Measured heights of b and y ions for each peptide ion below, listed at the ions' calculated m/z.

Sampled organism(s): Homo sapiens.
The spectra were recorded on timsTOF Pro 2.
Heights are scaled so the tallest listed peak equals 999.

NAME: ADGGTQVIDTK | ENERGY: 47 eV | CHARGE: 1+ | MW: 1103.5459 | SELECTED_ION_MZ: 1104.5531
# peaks
picco 476.271 int. 595 "y4"
picco 629.289 int. 884 "b7"
picco 703.398 int. 344 "y6"
picco 742.373 int. 410 "b8"
picco 804.446 int. 999 "y7"
picco 857.400 int. 524 "b9"
picco 918.489 int. 617 "y9"

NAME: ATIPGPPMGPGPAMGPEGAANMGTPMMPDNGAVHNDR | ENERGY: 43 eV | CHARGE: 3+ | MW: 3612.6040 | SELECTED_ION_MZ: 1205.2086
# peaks
picco 613.273 int. 732 "y11 2+"
picco 727.319 int. 488 "y13 2+"
picco 768.375 int. 796 "y7"
picco 822.418 int. 999 "b9"
picco 928.895 int. 441 "y17 2+"
picco 1028.443 int. 453 "y20 2+"
picco 1094.497 int. 250 "y10"
picco 1453.631 int. 488 "y13"
picco 1587.688 int. 709 "y32 2+"

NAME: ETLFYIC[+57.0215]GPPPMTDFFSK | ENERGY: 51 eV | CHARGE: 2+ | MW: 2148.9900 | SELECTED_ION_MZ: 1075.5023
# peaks
picco 344.182 int. 823 "b3"
picco 381.213 int. 488 "y3"
picco 491.250 int. 724 "b4"
picco 528.282 int. 930 "y4"
picco 643.309 int. 717 "y5"
picco 654.313 int. 541 "b5"
picco 744.356 int. 999 "y6"
picco 767.397 int. 976 "b6"
picco 927.428 int. 458 "b7"
picco 972.450 int. 343 "y8"
picco 984.450 int. 381 "b8"
picco 1069.502 int. 473 "y9"
picco 1166.555 int. 717 "y10"
picco 1223.577 int. 435 "y11"